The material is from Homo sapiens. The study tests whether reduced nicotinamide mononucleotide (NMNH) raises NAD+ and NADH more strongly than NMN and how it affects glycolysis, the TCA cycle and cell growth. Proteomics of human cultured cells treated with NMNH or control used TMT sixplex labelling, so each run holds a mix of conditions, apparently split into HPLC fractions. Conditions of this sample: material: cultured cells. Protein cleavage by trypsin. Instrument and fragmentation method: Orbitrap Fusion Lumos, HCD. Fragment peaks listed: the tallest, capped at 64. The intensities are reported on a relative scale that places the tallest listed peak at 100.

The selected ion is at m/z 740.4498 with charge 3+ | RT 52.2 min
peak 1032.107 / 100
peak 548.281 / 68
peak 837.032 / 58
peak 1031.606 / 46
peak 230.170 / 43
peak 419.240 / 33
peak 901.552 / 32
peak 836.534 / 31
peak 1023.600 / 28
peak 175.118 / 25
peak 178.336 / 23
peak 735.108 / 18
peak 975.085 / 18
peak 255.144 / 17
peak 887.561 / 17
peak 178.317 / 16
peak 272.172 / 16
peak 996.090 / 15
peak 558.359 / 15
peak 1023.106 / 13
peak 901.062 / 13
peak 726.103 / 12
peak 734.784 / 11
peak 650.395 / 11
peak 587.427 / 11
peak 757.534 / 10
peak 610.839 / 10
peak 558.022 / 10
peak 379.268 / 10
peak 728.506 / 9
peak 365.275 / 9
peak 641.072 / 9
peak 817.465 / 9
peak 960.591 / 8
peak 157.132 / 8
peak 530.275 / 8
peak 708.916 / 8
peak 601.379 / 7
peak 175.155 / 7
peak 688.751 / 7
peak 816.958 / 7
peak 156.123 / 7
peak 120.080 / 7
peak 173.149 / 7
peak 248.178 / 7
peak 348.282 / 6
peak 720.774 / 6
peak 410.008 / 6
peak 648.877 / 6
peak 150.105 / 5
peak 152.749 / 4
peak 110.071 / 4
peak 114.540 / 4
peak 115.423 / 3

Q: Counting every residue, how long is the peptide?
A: Residues: 13.

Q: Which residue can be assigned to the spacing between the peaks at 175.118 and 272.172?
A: The spacing comes out at 97.054. That corresponds to proline (P), residue mass 97.053.

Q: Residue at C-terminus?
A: R, arginine.

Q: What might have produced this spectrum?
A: [TMT6plex]-K[TMT6plex]GLIEVK[TMT6plex]TDEFPR
Est. probability: 0.99

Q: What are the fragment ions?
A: 548.281 y4 | 837.032 b9^2+ iso1 | 230.170 whole tag | 419.240 y3 | 836.534 b9^2+ | 1023.600 b12^2+ iso1 | 175.118 y1 | 255.144 y2-NH3 | 272.172 y2 | 1023.106 b12^2+ | 901.062 b10^2+ | 587.427 b1 | 757.534 b3 | 610.839 y8^2+ | 379.268 b3^2+ | 817.465 y12^2+ iso1 | 530.275 y4-H2O | 816.958 y12^2+ | 120.080 Imm-F

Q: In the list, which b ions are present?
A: b1, b3, b9, b10 and b12.

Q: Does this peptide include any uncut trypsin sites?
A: Missed cleavage count: 2; located after K1 and K7.

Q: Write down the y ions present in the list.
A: y1, y2, y3, y4, y8 and y12.

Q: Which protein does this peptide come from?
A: Acetyl-CoA acetyltransferase, cytosolic (ACAT2, Q9BWD1), residues 211 to 223.